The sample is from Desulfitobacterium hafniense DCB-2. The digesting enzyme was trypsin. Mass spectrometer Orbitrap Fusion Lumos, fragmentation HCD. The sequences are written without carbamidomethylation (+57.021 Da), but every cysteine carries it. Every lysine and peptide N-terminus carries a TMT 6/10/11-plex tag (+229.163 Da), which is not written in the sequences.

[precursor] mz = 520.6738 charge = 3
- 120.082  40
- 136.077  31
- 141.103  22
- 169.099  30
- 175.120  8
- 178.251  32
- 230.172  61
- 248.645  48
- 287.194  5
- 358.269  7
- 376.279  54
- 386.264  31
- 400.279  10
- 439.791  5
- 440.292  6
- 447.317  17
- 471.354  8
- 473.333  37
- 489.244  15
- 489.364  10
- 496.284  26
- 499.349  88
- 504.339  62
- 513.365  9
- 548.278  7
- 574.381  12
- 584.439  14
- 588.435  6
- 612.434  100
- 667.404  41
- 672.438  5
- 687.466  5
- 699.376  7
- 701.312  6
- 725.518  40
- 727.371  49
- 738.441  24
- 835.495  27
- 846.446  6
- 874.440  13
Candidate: GVLIIPAYGAK
Probability correct: 99%
Other contenders: none found
Modified residues: only the fixed ones | Molecular formula: C69[13C]8H128N14[15N]2O17 | Mass error: +9.2 ppm | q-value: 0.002 | Organism: Desulfitobacterium hafniense | Observed mass: 1559.000 Da
Marked peaks:
612.43  b4
499.35  b3
504.34  y3
230.17  cleaved tag
376.28  y1
667.40  y4
725.52  b5
136.08  imm Y
386.26  b2
169.10  PA internal
835.50  y6
738.44  y5
141.10  PA-CO internal
447.32  y2
584.44  a4
471.35  a3
358.27  a2
287.19  b1